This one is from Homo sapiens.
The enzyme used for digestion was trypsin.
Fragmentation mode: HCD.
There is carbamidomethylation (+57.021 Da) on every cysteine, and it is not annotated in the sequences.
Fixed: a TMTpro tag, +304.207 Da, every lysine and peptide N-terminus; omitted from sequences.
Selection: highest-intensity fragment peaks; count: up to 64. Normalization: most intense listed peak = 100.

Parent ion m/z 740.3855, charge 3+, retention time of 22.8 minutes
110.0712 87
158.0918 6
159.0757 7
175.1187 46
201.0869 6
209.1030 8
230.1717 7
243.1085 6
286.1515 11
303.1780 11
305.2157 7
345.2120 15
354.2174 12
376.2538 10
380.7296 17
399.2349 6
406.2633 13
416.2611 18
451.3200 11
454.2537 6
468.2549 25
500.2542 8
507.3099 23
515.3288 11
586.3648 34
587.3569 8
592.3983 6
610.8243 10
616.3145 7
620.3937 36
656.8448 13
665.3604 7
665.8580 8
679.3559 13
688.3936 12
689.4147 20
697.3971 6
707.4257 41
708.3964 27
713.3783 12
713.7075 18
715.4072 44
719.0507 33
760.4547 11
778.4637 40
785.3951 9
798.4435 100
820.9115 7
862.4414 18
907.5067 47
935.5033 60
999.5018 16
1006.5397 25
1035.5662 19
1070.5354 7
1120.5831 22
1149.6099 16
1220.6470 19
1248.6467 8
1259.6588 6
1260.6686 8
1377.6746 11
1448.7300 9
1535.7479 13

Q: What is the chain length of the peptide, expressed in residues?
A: 17 amino acid residues.

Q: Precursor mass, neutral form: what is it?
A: Multiplying (m/z − 1.00728) by 3 gives a neutral mass of 2218.135 Da.

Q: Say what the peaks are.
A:
ion	m/z
y7-CH4SO	798.4435
Imm-H	110.0712
y8-CH4SO	935.5033
b6	907.5067
y1	175.1187
y6	715.4072
b4	707.4257
b5	778.4637
b3	620.3937
y5	586.3648
precursor-CH4SO+++	719.0507
y9-CH4SO	1006.5397
y8-CH4SO++	468.2549
b2	507.3099
y10-CH4SO	1120.5831
b4-H2O	689.4147
b7	1035.5662
b9	1220.6470
y7	862.4414
y3	416.2611
b8	1149.6099
y8	999.5018
b10++	679.3559
b1	406.2633
y14-CH4SO	1535.7479
y2	303.1780
y2-NH3	286.1515
b5-H2O	760.4547
y4	515.3288
y13-CH4SO	1448.7300
y8++	500.2542
y11-CH4SO	1248.6467
int(AH)	209.1030
int(SA)	159.0757
y9	1070.5354
cleaved tag	305.2157
int(AE)	201.0869
y3-NH3	399.2349
y1-NH3	158.0918
int(QN)	243.1085
y6-H2O	697.3971
a3	592.3983

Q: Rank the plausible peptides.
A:
1) TTLSAEQNAHM(ox)EAVLQR (high, 99%)